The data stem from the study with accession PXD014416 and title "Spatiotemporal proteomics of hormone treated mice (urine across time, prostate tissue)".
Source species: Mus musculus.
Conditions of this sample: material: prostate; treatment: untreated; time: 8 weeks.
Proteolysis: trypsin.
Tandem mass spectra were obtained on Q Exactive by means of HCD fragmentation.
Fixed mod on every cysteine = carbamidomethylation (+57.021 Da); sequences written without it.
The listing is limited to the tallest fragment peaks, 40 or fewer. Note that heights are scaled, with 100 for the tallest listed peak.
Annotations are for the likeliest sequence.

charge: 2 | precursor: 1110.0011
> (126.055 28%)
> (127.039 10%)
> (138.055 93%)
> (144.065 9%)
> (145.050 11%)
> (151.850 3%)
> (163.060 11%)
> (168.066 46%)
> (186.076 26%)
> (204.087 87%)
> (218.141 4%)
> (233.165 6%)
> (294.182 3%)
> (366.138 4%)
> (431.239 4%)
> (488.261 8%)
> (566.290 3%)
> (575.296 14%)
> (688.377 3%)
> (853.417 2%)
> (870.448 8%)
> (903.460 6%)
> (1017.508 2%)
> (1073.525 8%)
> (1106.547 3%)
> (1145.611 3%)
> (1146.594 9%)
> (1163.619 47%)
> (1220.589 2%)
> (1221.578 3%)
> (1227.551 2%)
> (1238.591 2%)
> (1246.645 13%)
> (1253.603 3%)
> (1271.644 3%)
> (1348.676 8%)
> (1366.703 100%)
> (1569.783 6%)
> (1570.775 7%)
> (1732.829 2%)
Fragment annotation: y2 +FK at 294.182 | y3 +H at 431.239 | y4 +G at 488.261 | y5 +S at 575.296 | y6 +I at 688.377 | y8 +TN at 903.460 | b8 at 870.448 | b9 +F at 1017.508 | b8-NH3 at 853.417 | a2 at 233.165 | ox HexNAc fragment at 138.055 | ox HexNAc fragment at 144.065 | ox HexNAc-2H2O at 168.066 | ox HexNAc-H2O at 186.076 | ox HexNAc at 204.087 | ox HexHexNAc at 366.138 | Y0 at 1163.619 | Y1 at 1366.703 | Y2 at 1569.783 | Y2+i at 1570.775
Leading candidate: IFTN[Glycan:HexNAc2Hex4]ISGHFK selected as M+1 (fairly confident, 90%)
Modifications: an N-glycan of composition HexNAc2Hex4 on N4
Molecular formula: C95H148N16O44
Monoisotopic mass: 2216.9835 Da
Bonds covered: 7 of 9
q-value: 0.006
Taxon: Mus musculus
Order not fixed by the main ion series: I1-F2, T3-N4